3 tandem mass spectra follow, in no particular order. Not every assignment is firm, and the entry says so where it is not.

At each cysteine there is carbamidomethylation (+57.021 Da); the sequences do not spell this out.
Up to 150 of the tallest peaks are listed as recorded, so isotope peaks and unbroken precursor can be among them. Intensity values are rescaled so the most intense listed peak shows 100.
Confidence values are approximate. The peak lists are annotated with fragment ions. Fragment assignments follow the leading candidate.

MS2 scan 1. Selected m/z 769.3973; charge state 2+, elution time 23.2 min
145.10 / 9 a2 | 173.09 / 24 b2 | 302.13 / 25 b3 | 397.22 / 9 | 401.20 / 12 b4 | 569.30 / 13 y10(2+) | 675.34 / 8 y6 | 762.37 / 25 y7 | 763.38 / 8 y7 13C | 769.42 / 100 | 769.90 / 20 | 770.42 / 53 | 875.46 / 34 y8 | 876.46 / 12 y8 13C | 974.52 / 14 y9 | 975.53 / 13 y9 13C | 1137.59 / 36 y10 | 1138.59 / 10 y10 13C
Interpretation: TAEVYVLSKEEGGR (99%)
PTMs: none
Formula: C66H108N18O24
Theoretical neutral mass: 1536.7784 Da
Neutral mass: 1536.780 Da
Peptide ends: one end was not made by the enzyme

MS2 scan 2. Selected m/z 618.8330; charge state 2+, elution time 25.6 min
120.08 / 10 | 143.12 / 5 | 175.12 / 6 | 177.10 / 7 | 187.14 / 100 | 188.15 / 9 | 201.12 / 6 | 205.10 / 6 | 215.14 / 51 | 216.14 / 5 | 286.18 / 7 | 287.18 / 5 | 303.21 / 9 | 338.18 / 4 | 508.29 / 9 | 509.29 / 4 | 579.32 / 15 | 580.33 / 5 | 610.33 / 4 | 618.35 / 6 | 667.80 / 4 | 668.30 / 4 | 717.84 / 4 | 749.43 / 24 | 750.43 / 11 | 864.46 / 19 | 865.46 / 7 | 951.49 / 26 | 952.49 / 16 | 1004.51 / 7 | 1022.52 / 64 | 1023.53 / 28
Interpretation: unknown
Neutral mass: 1235.651 Da

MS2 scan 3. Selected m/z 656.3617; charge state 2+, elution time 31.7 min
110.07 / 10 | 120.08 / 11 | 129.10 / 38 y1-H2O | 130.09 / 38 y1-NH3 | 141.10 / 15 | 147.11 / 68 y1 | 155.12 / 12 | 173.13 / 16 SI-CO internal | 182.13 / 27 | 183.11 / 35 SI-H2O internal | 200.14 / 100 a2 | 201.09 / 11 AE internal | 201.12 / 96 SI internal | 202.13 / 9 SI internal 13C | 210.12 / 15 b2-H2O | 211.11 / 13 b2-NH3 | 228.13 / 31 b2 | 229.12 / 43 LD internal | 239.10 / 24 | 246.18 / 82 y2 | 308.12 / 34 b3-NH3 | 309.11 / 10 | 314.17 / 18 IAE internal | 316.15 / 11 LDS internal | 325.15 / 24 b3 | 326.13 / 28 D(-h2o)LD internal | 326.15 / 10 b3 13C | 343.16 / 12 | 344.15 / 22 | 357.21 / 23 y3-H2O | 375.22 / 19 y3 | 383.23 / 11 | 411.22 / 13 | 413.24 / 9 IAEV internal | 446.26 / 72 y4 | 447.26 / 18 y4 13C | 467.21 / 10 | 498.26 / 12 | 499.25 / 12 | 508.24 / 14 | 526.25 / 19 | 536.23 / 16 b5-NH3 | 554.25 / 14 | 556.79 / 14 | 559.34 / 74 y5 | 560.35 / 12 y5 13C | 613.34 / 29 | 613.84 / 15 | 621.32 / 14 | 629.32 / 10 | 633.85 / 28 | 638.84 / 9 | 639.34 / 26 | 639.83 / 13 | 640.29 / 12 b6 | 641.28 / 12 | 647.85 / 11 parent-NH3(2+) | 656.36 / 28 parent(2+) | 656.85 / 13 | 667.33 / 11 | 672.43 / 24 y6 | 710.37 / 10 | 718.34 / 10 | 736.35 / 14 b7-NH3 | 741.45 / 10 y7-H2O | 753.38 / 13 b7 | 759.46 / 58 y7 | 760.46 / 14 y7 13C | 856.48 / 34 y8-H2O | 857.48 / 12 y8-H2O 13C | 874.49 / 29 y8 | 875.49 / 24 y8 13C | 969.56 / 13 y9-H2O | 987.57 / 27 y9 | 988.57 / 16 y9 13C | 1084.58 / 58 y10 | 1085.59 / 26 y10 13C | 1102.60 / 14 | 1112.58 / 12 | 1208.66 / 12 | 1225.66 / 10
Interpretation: NLD(-h2o)LDSIIAEVK (65%); else NLDLD(-h2o)SIIAEVK (20%)
Neutral mass: 1310.709 Da

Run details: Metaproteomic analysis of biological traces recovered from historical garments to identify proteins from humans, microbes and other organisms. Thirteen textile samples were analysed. enzyme=trypsin. Mass spectrometer used: Orbitrap Astral.